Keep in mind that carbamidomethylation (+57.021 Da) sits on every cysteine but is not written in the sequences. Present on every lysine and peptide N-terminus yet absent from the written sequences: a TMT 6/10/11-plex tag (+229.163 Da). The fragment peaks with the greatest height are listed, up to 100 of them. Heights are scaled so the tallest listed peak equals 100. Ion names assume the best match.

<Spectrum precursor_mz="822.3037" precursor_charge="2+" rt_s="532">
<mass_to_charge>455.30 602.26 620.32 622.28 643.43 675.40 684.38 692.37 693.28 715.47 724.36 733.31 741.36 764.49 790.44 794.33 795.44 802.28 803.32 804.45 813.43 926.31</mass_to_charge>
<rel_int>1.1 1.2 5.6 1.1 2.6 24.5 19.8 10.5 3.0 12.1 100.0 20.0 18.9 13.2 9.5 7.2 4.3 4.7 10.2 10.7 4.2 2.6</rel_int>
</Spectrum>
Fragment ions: b2-H3PO4 at 455.30, y5-H2O at 602.26, y5 at 620.32, b3-H3PO4 at 622.28, a3 at 692.37, parent-H2O++ at 813.43, b5-H3PO4 at 926.31
Candidates:
#1 S[+79.9663]RS[+79.9663]HS[+79.9663]PM[+15.9949]SNR, 0.85
Modified residues: phosphorylation on S1, phosphorylation on S3, phosphorylation on S5 and oxidation on M7
Elemental formula: C52[13C]4H98N20[15N]O28P3S
Calculated mass: 1642.5928 Da
Precursor error: +0.0 ppm
Explained intensity: 9%
Cleavages seen: 1 of 9
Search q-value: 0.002
Protein match: Transformer-2 protein homolog alpha (TRA2A, Q13595)
Neutral mass: 1642.593 Da

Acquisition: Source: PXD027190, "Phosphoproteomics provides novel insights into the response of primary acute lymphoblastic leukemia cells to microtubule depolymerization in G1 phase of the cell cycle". The sample was taken from Homo sapiens. Conditions of this sample: strain: ALL-5 primary acute lymphoblastic leukemia cells; material: cells (G1 phase, elutriated); health: acute lymphoblastic leukemia; medium: Iscove's Modified Dulbecco's Medium with supplements; extract: phosphopeptide enriched (TiO2 and Fe-NTA). Proteins were subjected to digestion with trypsin. Instrument | Orbitrap Fusion Lumos. Low-resolution MS/MS; allow 0.5 m/z on fragment masses.